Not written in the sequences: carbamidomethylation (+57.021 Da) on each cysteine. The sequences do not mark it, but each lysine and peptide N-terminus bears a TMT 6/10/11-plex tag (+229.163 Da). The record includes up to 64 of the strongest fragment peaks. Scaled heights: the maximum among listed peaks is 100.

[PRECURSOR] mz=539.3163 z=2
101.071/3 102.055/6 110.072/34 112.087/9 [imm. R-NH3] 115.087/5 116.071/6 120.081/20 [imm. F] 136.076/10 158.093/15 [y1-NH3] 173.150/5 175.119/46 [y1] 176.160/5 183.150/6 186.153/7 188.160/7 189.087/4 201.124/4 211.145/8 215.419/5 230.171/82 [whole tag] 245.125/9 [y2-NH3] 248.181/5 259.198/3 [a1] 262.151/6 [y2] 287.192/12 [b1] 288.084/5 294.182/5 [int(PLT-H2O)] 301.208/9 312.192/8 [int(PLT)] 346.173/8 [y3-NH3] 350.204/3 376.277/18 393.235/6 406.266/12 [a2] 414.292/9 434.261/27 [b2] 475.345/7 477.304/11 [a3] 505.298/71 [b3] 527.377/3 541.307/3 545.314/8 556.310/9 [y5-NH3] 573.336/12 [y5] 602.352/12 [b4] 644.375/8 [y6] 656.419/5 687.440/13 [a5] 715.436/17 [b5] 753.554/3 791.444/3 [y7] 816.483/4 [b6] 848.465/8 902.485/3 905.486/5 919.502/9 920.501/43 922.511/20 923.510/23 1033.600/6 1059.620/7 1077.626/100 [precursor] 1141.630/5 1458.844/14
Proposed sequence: GFAPLTSR, probability 99%
PTMs: only the fixed ones
Formula: C46[13C]4H81N12[15N]O13
Calculated mass: 1076.6181 Da
Share of listed intensity explained: 60%
Bond coverage: 7 of 7
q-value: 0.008
Measured neutral mass: 1076.618 Da
Termini: one end was not made by the enzyme
Order taken from the database: none

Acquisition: Material from Homo sapiens was analysed. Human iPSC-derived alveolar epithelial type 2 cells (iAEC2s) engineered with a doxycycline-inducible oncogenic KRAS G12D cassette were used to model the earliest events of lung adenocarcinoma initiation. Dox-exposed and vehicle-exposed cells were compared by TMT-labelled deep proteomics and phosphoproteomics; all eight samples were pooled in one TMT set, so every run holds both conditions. The protease used was trypsin. Acquisition instrument: Q Exactive HF-X. These are deconvoluted peaks, so an ion of higher charge, the precursor included, can appear at its 1+ m/z.